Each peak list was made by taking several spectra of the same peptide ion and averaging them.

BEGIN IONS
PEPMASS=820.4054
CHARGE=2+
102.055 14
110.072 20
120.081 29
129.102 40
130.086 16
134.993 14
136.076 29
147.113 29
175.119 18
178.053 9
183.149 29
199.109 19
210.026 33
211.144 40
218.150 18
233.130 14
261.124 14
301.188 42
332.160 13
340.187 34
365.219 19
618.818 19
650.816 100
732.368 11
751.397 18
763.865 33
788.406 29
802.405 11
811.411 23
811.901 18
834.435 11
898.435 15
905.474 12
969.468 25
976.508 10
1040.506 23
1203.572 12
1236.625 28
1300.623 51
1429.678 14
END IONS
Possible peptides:
- IPEPYAAM[+15.9949]GSLEFAK (prob. 99%)
Modifications: oxidation on M8; Chemical formula: C75H114N16O23S; Calculated monoisotopic mass: 1638.7963 Da; Order taken from the database: G9-E12
Fragment matches:
| m/z | ion |
|---|---|
| 102.055 | Imm-E |
| 120.081 | Imm-F |
| 129.102 | y1-H2O+ |
| 130.086 | y1-NH3+ |
| 136.076 | Imm-Y |
| 147.113 | y1+ |
| 183.149 | a2+ |
| 211.144 | b2+ |
| 218.150 | y2+ |
| 233.130 | internal-PY-CO |
| 261.124 | internal-PY |
| 332.160 | internal-PYA |
| 340.187 | b3+ |
| 365.219 | y3+ |
| 618.818 | y12-CH4SO++ |
| 650.816 | y12++ |
| 751.397 | y7+ |
| 763.865 | y14++ |
| 788.406 | precursor-CH4SO++ |
| 811.901 | precursor-NH3++ |
| 834.435 | y8-CH4SO+ |
| 898.435 | y8+ |
| 905.474 | y9-CH4SO+ |
| 969.468 | y9+ |
| 976.508 | y10-CH4SO+ |
| 1040.506 | y10+ |
| 1203.572 | y11+ |
| 1236.625 | y12-CH4SO+ |
| 1300.623 | y12+ |
| 1429.678 | y13+ |

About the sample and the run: Organism: Escherichia coli. For these spectra the fragmentation method was HCD.